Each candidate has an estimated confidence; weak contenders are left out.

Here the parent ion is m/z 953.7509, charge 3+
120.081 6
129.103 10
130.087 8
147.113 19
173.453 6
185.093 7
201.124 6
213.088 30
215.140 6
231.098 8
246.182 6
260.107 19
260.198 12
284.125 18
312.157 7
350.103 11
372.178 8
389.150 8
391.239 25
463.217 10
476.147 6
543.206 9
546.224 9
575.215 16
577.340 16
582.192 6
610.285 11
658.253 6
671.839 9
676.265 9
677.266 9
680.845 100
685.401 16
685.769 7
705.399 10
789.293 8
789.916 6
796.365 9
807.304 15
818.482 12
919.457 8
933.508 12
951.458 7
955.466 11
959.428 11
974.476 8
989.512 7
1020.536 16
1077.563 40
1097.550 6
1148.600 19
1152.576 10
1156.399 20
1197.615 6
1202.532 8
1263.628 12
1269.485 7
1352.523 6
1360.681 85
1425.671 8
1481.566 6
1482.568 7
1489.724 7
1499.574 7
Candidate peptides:
- VC[Carbamidomethyl]EGETMSM[Oxidation]DLTEPDAGSDLQSVMLK: near certain, 98%
Modifications: carbamidomethylation on C2 and oxidation on M9
Formula: C115H191N29O47S4
Precursor mass error: -0.7 ppm
Cleavages seen: 20 of 25
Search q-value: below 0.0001
Precursor neutral mass: 2858.231 Da
Residues whose order the peaks leave open: V1-C2, G4-E5, S8-D10, S22-V23
Explained peaks:
120.081 6 none
129.103 10 y1-H2O
130.087 8 y1-NH3
147.113 19 y1
173.453 6 none
185.093 7 int(PD-CO)
201.124 6 none
213.088 30 int(PD)
215.140 6 int(LT)
231.098 8 int(ET)
246.182 6 none
260.107 19 b2
260.198 12 y2
284.125 18 int(PDA)
312.157 7 none
350.103 11 int(SM[Oxidation]D)
372.178 8 none
389.150 8 b3
391.239 25 y3
463.217 10 none
476.147 6 int(C[Carbamidomethyl]EGE)
543.206 9 int(PDAGSD)
546.224 9 none
575.215 16 b5
577.340 16 y5
582.192 6 none
610.285 11 none
658.253 6 b6-H2O
671.839 9 y13-H2O(2+)
676.265 9 b6
677.266 9 none
680.845 100 y13(2+)
685.401 16 none
685.769 7 none
705.399 10 y6
789.293 8 b7-H2O
789.916 6 none
796.365 9 none
807.304 15 b7
818.482 12 y7
919.457 8 none
933.508 12 y8
951.458 7 none
955.466 11 none
959.428 11 none
974.476 8 none
989.512 7 none
1020.536 16 y9
1077.563 40 y10
1097.550 6 none
1148.600 19 y11
1152.576 10 none
1156.399 20 b10
1197.615 6 none
1202.532 8 none
1263.628 12 y12
1269.485 7 b11
1352.523 6 b12-H2O
1360.681 85 y13
1425.671 8 none
1481.566 6 b13-H2O
1482.568 7 b13-H2O iso1
1489.724 7 y14
1499.574 7 b13

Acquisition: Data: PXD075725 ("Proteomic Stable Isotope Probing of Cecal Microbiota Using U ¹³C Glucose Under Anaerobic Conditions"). Conditions of this sample: organism: mouse cecal microbiota; treatment: 100% U-13C glucose labelling; medium: deoxygenated M9 medium with 0.3 g/L sodium thioglycolate; setting: anaerobic incubation. The protease here was trypsin. Precursors were fragmented using HCD; instrument: Orbitrap Fusion Lumos.